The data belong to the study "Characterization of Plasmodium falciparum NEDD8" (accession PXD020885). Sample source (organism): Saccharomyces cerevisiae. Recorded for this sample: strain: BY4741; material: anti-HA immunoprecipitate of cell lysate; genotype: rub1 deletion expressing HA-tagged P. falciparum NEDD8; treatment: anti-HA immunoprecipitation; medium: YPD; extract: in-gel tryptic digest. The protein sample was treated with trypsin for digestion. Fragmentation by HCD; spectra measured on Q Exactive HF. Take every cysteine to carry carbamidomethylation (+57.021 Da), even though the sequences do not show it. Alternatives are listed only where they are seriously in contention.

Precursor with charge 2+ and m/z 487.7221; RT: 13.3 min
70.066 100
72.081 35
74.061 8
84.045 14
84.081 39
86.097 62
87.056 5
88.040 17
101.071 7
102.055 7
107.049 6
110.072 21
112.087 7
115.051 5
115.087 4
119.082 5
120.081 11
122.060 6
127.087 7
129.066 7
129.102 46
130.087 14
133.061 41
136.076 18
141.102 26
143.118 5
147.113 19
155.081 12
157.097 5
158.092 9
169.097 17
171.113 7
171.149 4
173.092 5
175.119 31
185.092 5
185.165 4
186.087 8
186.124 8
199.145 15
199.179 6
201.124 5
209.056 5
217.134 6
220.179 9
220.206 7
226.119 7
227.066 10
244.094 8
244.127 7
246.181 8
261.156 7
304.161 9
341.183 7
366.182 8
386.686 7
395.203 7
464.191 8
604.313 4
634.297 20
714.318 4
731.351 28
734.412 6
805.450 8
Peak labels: 175.12 is y1 +R; 304.16 is y2 +E; 464.19 is y3 +C; 634.30 is y5 +GL; 731.35 is y6 +P; 366.18 is y6++; 244.09 is b2 +DQ; 158.09 is y1-NH3; 714.32 is y6-NH3; 227.07 is b2-NH3; 88.04 is a1; 70.07 is immonium P; 84.05 is immonium E-H2O; 86.10 is immonium L/I; 101.07 is immonium Q; 102.06 is immonium E; 112.09 is immonium R-NH3
Plausible peptides:
1. DQPGLCER (98%)
Elemental formula: C38H63N13O15S | Calculated monoisotopic mass: 973.4287 Da | Bonds covered: 5 of 7 | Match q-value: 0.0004 | Protein: Lysine--tRNA ligase, cytoplasmic (KRS1, P15180) | Organism: Saccharomyces cerevisiae | Observed mass: 973.430 Da | Order taken from the database: D1-Q2, G4-L5